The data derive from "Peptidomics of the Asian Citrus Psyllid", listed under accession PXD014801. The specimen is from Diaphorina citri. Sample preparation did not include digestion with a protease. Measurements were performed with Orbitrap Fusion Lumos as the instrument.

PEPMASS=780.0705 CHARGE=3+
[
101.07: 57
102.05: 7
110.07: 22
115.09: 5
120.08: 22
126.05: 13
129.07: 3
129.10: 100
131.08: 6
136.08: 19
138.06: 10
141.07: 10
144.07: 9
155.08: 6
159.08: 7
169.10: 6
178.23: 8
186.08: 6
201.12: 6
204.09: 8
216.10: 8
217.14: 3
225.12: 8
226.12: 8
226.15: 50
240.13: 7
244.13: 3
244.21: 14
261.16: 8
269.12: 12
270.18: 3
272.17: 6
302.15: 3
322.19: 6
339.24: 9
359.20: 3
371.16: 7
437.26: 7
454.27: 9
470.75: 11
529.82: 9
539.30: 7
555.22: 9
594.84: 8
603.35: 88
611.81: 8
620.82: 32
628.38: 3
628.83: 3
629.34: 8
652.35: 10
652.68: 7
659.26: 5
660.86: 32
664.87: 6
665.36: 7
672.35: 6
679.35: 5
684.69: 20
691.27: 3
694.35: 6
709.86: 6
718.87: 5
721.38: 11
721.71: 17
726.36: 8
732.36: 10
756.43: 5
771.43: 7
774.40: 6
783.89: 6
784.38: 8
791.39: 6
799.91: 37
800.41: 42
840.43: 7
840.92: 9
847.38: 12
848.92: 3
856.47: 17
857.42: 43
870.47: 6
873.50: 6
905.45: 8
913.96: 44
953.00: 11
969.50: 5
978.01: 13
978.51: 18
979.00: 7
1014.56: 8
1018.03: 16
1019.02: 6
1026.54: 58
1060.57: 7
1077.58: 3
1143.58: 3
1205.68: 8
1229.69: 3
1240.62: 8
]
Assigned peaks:
322.19 → y(2)
873.50 → y(7)
437.26 → y(7)++
1077.58 → y(9)
539.30 → y(9)++
1205.68 → y(10)
603.35 → y(10)++
660.86 → y(11)++
799.91 → y(13)++
857.42 → y(14)++
913.96 → y(15)++
978.01 → y(16)++
1026.54 → y(17)++
684.69 → y(17)+++
159.08 → b(2)
856.47 → y(7)-NH3
1060.57 → y(9)-NH3
594.84 → y(10)-NH3++
652.35 → y(11)-NH3++
709.86 → y(12)-NH3++
791.39 → y(13)-NH3++
848.92 → y(14)-NH3++
905.45 → y(15)-NH3++
969.50 → y(16)-NH3++
1018.03 → y(17)-NH3++
141.07 → b(2)-H2O
269.12 → b(3)-H2O
131.08 → a(2)
774.40 → parent-NH3+++
302.15 → internal GFP
339.24 → internal PKI
454.27 → internal PKID
732.36 → internal PKIDYD
101.07 → Imm-Q
120.08 → Imm-F
136.08 → Imm-Y
800.41 → y(13)++ M+1
978.51 → y(16)++ M+1
ID: ASQPKIDYDDKGFPLGQRRF
Confidence: 99%
Modified residues: none
Formula: C105H160N30O31
Precursor error: +1.3 ppm
Explained intensity: 53%
Species: Diaphorina citri
Order taken from the database: A1-S2, Y8-D9, G12-F13, P14-R18, R19-F20